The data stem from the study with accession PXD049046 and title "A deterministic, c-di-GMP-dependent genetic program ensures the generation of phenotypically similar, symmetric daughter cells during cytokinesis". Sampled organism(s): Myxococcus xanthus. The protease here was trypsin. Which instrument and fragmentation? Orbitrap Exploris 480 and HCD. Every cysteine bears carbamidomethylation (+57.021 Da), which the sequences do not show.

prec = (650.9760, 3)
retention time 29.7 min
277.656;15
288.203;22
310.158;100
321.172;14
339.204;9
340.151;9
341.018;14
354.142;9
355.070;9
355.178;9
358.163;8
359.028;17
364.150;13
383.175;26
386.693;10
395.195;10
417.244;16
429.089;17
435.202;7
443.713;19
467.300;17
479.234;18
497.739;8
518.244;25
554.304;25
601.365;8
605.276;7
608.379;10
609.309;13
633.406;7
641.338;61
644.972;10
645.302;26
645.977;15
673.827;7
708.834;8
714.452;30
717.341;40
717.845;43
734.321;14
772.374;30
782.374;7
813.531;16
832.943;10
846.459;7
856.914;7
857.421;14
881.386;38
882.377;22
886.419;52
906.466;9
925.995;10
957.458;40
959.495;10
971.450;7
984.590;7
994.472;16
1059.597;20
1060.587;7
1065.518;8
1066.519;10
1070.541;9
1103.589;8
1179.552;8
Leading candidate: unassigned